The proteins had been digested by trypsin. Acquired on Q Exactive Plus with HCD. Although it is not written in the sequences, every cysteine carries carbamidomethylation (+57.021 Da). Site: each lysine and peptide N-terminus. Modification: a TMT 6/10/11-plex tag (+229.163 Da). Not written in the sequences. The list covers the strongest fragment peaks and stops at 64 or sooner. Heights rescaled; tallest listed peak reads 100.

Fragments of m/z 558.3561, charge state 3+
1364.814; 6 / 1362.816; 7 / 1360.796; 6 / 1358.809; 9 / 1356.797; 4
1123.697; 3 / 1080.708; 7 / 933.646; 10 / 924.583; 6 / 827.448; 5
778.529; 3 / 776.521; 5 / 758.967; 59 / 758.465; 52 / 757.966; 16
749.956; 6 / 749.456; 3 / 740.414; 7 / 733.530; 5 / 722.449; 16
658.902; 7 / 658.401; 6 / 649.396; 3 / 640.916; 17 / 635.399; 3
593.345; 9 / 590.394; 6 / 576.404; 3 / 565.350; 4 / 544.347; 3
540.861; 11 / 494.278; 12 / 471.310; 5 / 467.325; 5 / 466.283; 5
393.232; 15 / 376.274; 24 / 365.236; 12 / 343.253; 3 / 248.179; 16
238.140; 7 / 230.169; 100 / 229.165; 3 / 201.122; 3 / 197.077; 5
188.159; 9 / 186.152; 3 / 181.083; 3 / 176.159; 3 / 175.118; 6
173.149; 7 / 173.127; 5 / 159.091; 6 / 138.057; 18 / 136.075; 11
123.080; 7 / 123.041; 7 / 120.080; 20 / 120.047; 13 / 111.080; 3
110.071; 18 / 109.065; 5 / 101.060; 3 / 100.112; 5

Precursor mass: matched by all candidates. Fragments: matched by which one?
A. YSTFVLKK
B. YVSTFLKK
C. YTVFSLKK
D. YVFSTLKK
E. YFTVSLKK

It's C: YTVFSLKK. How many b and y ions match? 6 for A, 6 for B, 14 for C, 6 for D and 9 for E.

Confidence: 99%
Matched peaks: intact tag 230.169, y1 376.274, immonium F 120.080, y7++ 640.916, b1 393.232, b2 494.278, a1 365.236, immonium Y 136.075, y5++ 540.861, y4 933.646, b3 593.345, y5 1080.708, b4 740.414, y6++ 590.394, y4++ 467.325, b5 827.448, y2 733.530, a2 466.283, a3 565.350, b7++ 649.396